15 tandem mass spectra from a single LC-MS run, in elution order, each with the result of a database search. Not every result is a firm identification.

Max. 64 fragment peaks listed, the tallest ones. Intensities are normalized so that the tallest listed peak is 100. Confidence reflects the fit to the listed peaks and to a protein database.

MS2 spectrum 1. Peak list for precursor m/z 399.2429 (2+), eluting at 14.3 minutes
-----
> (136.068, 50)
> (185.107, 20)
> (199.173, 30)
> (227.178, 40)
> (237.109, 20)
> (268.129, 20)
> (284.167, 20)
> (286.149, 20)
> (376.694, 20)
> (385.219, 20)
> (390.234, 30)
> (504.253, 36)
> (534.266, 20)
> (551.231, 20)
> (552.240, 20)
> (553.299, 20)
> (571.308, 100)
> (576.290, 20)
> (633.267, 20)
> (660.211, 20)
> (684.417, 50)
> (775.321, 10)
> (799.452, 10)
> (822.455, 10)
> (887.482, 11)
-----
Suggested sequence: LLSVTHK - 80%
Neutral mass: 796.471 Da
Fragment matches:
  199.173 a2
  227.178 b2
  284.167 y2
  385.219 y3
  390.234 prec-H2O^2+
  553.299 y5-H2O
  571.308 y5
  684.417 y6

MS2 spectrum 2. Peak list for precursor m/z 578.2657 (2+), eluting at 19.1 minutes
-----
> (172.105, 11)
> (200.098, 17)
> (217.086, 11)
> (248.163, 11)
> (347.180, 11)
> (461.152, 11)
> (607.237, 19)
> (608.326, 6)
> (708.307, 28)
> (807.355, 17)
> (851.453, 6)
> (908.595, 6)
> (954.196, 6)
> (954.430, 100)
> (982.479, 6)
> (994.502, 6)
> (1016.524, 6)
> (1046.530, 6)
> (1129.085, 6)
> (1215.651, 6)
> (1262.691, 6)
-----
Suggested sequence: NSFMMPVSSR - 90%
Error: -3.8 ppm
Cleavages seen: 3 of 9
Neutral mass: 1154.517 Da
Fragment matches:
  708.307 b6
  807.355 b7
  954.430 y8

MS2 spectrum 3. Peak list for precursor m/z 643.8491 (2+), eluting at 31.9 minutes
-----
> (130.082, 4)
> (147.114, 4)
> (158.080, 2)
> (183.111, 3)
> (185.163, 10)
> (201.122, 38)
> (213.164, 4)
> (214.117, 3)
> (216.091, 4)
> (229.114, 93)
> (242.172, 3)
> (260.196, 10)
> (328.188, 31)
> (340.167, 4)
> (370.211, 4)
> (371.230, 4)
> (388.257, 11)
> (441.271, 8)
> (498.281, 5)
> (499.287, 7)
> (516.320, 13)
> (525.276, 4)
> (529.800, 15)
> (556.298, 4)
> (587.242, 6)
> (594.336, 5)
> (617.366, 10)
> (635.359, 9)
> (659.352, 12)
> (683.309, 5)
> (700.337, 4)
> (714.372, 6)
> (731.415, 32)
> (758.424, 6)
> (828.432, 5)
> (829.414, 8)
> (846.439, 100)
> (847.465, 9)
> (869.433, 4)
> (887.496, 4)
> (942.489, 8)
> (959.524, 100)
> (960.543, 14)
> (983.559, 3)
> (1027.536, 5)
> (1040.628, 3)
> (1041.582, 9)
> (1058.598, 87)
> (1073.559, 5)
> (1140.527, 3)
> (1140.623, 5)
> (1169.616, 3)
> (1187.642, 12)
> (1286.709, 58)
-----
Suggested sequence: VEVLDNTQQLK - 99%
Error: -3.2 ppm
Cleavages seen: 10 of 10
Neutral mass: 1285.684 Da
Fragment matches:
  147.114 y1
  185.163 int(VL-CO)
  201.122 a2
  213.164 int(VL)
  229.114 b2
  260.196 y2
  328.188 b3
  370.211 int(QQL)
  371.230 y3-NH3
  388.257 y3
  441.271 b4
  499.287 y4-NH3
  516.320 y4
  529.800 y9^2+
  556.298 b5
  594.336 y10^2+
  617.366 y5
  635.359 prec-NH3^2+
  714.372 y6-NH3
  731.415 y6
  828.432 y7-H2O
  829.414 y7-NH3
  846.439 y7
  942.489 y8-NH3
  959.524 y8
  960.543 y8 M+1
  1027.536 b9
  1041.582 y9-NH3
  1058.598 y9
  1140.623 b10
  1169.616 y10-H2O
  1187.642 y10
  1286.709 prec

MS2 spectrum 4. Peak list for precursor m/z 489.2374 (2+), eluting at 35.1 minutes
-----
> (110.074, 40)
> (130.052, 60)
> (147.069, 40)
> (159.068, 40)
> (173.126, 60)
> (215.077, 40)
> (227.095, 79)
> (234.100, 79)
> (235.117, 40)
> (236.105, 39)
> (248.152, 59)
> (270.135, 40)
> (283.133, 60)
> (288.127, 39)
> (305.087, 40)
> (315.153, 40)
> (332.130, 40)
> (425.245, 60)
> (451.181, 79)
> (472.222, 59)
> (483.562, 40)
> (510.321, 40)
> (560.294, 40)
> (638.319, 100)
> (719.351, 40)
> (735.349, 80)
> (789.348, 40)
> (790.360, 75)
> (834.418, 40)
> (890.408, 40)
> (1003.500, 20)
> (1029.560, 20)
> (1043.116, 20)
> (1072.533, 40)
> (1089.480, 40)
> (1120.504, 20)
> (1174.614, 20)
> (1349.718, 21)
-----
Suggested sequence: no reliable match
Neutral mass: 976.460 Da

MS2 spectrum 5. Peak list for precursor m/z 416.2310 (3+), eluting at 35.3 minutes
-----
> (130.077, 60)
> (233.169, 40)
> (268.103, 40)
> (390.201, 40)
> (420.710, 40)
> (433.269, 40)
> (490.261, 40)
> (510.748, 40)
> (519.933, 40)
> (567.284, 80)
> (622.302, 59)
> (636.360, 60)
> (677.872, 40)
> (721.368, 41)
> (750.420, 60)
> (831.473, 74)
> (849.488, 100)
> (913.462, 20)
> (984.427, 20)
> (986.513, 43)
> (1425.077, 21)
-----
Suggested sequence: unknown
Neutral mass: 1245.671 Da

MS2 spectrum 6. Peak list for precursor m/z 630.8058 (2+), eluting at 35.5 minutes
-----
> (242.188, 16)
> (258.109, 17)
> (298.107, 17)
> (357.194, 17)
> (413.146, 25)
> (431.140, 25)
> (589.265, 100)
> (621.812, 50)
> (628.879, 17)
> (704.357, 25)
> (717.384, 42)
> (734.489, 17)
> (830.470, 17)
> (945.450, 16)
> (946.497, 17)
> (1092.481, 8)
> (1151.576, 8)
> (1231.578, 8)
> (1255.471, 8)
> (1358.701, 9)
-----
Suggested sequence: EWDLKPMADR - 90%
Error: +0.2 ppm
Cleavages seen: 4 of 9
Neutral mass: 1259.597 Da
Fragment matches:
  298.107 b2-H2O
  357.194 int(KPM)
  413.146 b3-H2O
  431.140 b3
  589.265 y5
  621.812 prec-H2O^2+
  717.384 y6
  830.470 y7
  945.450 y8

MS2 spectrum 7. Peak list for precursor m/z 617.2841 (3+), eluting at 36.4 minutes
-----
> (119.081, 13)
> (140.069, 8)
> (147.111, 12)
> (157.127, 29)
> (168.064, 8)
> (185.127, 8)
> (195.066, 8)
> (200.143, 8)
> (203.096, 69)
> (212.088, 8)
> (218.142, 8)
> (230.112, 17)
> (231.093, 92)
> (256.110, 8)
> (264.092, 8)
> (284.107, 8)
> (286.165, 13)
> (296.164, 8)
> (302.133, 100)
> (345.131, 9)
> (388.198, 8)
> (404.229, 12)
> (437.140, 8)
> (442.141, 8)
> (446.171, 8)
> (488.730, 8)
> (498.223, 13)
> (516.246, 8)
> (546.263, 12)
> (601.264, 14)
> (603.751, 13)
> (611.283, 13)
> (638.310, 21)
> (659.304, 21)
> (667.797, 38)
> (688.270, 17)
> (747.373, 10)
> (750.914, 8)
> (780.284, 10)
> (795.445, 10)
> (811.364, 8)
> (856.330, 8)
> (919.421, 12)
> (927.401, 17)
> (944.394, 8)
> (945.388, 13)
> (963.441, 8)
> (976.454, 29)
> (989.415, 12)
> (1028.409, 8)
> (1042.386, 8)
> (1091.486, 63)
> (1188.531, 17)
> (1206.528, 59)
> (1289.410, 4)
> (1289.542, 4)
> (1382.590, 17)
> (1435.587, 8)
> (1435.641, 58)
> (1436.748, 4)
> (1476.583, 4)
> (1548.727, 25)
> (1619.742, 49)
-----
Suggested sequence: no peptide assigned
Neutral mass: 1848.830 Da

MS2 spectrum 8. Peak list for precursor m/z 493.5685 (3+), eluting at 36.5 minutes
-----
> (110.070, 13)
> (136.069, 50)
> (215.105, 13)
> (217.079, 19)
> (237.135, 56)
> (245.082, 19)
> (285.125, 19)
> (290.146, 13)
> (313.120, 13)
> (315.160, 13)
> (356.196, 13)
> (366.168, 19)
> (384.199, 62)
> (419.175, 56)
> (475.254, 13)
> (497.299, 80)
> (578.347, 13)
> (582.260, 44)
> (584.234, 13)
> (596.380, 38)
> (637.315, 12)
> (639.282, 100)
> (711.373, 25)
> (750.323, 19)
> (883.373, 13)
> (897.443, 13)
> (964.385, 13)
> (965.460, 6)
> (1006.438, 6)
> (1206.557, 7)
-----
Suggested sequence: VHFLVDEGYEDR - 99%
Error: -0.1 ppm
Cleavages seen: 9 of 11
Neutral mass: 1477.684 Da
Fragment matches:
  110.070 imm H
  215.105 int(VD)
  217.079 int(DE-CO)
  237.135 b2
  245.082 int(DE)
  290.146 y2
  356.196 b6^2+
  384.199 b3
  419.175 y3
  475.254 int(FLVD)
  497.299 b4
  578.347 b5-H2O
  582.260 y4
  639.282 y5
  711.373 b6
  750.323 y6-H2O
  883.373 y7
  897.443 b8
  964.385 y8-H2O

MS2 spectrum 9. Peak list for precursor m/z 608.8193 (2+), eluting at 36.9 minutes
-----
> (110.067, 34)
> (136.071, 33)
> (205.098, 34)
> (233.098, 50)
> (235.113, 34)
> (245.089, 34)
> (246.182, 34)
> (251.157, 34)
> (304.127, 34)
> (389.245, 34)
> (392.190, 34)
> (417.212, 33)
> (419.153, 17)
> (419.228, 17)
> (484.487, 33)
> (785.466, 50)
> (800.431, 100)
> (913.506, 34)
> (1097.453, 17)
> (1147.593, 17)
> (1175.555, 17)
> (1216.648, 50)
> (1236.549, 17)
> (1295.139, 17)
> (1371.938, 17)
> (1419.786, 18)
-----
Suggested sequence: TMAIPQDALEK - 90%
Error: +5.8 ppm
Cleavages seen: 4 of 10
Neutral mass: 1215.624 Da
Fragment matches:
  205.098 a2
  233.098 b2
  304.127 b3
  389.245 y3
  392.190 y7-NH3^2+
  417.212 b4
  800.431 y7
  913.506 y8
  1216.648 prec

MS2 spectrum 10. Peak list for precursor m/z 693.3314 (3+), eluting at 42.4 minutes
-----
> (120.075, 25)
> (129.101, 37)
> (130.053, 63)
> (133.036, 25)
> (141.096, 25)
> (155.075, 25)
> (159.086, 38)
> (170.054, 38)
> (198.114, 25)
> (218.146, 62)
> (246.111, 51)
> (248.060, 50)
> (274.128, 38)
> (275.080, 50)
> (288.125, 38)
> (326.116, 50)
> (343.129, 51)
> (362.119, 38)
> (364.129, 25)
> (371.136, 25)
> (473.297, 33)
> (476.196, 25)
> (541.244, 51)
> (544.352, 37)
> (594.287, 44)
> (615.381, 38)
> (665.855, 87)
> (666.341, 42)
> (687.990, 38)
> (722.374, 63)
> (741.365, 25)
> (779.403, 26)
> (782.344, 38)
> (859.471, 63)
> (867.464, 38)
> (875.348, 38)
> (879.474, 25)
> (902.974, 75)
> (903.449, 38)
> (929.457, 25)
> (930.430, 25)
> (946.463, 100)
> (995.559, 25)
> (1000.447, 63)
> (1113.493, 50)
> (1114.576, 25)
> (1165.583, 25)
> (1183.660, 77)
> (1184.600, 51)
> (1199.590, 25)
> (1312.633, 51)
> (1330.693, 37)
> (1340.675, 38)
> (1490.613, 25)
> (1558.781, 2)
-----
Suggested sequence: WSSC[Carbamidomethyl]NIFSTQDHAAAAIAK - 99%
Error: +1.8 ppm
Cleavages seen: 11 of 18
Neutral mass: 2076.972 Da
Fragment matches:
  129.101 y1-H2O
  159.086 a1
  218.146 y2
  274.128 b2
  343.129 b3-H2O
  362.119 int(SC[Carbamidomethyl]N)
  473.297 y5
  544.352 y6
  615.381 y7
  665.855 y13^2+
  722.374 y14^2+
  779.403 y15^2+
  867.464 y9
  946.463 y18^2+
  995.559 y10
  1165.583 y12-H2O
  1312.633 y13-H2O
  1330.693 y13

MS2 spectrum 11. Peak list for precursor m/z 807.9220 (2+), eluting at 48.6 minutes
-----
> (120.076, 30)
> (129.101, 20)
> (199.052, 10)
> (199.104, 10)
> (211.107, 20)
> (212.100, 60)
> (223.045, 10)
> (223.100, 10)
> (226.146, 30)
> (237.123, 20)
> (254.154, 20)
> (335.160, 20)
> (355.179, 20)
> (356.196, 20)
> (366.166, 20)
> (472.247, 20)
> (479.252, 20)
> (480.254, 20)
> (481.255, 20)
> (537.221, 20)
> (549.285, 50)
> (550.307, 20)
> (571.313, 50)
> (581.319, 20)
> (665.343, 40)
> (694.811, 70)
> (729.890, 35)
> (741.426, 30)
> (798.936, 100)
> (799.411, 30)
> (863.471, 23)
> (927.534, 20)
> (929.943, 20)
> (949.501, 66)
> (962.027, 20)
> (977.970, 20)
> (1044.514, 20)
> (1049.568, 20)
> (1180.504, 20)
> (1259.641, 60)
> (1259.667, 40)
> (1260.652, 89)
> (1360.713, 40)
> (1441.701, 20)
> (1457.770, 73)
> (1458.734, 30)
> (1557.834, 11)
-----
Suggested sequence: no reliable match
Neutral mass: 1613.829 Da

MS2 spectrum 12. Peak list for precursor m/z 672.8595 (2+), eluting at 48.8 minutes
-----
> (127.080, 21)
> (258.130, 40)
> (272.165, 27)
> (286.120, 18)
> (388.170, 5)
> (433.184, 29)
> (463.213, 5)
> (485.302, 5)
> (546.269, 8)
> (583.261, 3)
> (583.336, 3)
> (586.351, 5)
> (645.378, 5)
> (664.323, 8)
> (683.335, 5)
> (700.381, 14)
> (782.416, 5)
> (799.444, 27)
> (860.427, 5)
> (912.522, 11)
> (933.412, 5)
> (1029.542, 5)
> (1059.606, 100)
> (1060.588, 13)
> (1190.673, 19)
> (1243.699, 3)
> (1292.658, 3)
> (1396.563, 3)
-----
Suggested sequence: MATEISARGRPR - 90%
Error: -3.5 ppm
Cleavages seen: 4 of 11
Neutral mass: 1343.704 Da
Fragment matches:
  272.165 y2
  286.120 b3-H2O
  433.184 b4
  485.302 y4
  546.269 b5
  664.323 prec-NH3^2+
  782.416 y7-NH3
  799.444 y7
  860.427 b8
  912.522 y8

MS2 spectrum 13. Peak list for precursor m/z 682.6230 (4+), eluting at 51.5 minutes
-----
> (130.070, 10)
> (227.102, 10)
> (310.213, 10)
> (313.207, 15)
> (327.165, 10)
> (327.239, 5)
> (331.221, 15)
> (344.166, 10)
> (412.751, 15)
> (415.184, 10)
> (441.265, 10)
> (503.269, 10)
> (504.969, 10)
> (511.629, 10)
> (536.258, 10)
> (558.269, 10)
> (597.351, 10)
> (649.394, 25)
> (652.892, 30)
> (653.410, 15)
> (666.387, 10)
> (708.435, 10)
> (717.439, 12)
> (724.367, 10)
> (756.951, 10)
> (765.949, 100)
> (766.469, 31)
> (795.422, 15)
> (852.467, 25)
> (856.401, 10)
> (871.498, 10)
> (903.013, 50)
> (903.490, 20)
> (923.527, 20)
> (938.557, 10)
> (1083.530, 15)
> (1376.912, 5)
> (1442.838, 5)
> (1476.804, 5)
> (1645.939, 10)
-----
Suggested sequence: KPLVNNWAC[Carbamidomethyl]NPELTLIAHLPDRR - 90%
Error: +7.0 ppm
Cleavages seen: 8 of 22
Neutral mass: 2726.463 Da
Fragment matches:
  227.102 int(PE)
  310.213 int(PLV)
  313.207 y2-H2O
  331.221 y2
  652.892 y11^2+
  666.387 b6
  708.435 y12-H2O^2+
  717.439 y12^2+
  756.951 y13-H2O^2+
  765.949 y13^2+
  852.467 b7
  903.013 y15^2+
  923.527 b8
  1083.530 b9

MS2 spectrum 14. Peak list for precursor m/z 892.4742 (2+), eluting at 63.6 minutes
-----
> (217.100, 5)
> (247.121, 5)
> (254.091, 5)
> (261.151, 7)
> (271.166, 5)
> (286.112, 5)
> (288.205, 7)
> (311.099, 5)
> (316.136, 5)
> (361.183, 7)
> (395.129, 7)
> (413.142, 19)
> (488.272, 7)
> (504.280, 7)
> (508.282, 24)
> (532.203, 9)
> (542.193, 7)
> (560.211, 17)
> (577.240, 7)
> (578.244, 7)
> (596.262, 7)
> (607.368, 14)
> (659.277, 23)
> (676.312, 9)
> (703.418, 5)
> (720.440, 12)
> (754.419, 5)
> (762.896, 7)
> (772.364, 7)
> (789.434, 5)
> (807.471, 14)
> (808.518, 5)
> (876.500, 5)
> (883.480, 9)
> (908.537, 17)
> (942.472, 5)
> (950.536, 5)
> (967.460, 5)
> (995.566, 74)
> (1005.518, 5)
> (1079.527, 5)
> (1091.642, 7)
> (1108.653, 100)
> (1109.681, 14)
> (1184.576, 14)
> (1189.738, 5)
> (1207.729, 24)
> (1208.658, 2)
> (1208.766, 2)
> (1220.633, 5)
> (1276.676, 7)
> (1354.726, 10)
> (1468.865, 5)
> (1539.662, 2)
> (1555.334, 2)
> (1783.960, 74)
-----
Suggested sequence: SGGGGNFVLSTSLVGYLR - 99%
Error: +4.1 ppm
Cleavages seen: 11 of 17
Neutral mass: 1782.934 Da
Fragment matches:
  288.205 y2
  316.136 b5
  413.142 b6-NH3
  508.282 y4
  560.211 b7-NH3
  577.240 b7
  607.368 y5
  659.277 b8-NH3
  676.312 b8
  703.418 y6-NH3
  720.440 y6
  754.419 y14-H2O^2+
  772.364 b9-NH3
  789.434 y7-H2O
  807.471 y7
  883.480 prec-H2O^2+
  908.537 y8
  995.566 y9
  1091.642 y10-NH3
  1108.653 y10
  1189.738 y11-H2O
  1207.729 y11
  1276.676 b14
  1354.726 y12
  1468.865 y13
  1783.960 prec

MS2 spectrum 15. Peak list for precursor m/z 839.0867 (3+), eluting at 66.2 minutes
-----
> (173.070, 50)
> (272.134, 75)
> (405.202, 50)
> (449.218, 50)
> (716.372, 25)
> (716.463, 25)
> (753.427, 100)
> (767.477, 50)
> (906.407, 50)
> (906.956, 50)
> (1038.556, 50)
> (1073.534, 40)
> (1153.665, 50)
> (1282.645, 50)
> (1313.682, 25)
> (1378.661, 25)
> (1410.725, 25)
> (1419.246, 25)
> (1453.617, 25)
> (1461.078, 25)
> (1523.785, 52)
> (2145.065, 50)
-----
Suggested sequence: EAAVSFVQC[Carbamidomethyl]LQEDLGDQTVLHR - 90%
Error: +8.3 ppm
Cleavages seen: 8 of 21
Neutral mass: 2514.238 Da
Fragment matches:
  272.134 b3
  753.427 y6
  906.407 y15^2+
  1038.556 y9
  1282.645 y11
  1410.725 y12
  1523.785 y13
  2145.065 y18

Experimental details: Proteins were subjected to digestion with trypsin.